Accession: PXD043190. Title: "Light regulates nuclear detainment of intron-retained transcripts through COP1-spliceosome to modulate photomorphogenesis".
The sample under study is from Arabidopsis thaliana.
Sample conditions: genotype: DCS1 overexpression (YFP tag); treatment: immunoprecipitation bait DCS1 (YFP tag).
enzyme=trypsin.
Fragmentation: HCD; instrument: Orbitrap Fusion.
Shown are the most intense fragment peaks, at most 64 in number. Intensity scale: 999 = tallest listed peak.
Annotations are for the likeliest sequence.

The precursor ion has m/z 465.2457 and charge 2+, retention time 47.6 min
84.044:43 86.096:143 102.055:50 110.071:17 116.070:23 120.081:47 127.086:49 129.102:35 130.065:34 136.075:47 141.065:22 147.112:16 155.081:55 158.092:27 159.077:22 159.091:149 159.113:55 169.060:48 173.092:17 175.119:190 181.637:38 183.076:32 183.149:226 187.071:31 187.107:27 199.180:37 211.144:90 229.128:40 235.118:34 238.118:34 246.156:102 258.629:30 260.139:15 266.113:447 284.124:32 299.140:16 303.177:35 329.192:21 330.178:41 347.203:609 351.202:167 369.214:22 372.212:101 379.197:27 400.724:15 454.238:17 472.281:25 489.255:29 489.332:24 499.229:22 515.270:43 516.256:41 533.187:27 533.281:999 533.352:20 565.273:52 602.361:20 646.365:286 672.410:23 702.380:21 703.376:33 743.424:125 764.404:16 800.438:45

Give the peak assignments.
y1 +R	175.119
y2 +A	246.156
y3 +T	347.203
y4 +W	533.281
y5 +L	646.365
y6 +P	743.424
y6++	372.212
y7 +G	800.438
y7++	400.724
b2 +EG	187.071
b3 +P	284.124
y1-NH3	158.092
y2-NH3	229.128
y3-H2O	329.192
y3-NH3	330.178
y4-H2O	515.270
y4-NH3	516.256
y4-NH3++	258.629
b2-H2O	169.060
b3-H2O	266.113
b4-H2O	379.197
b5-H2O	565.273
a1	102.055
a2	159.077
int(GP-CO)	127.086
int(GP)	155.081
int(TA)	173.092
int(PL-CO)	183.149
int(PL)	211.144
Imm-E-H2O	84.044
Imm-L/I	86.096
Imm-W	159.091

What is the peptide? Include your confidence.
EGPLWTAR
Estimated confidence: firm, 99%
Could also be: none close

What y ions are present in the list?
y1, y2, y3, y4, y5, y6 and y7.

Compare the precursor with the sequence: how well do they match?
From the calculated m/z, 465.2456, an error of +0.2 ppm follows.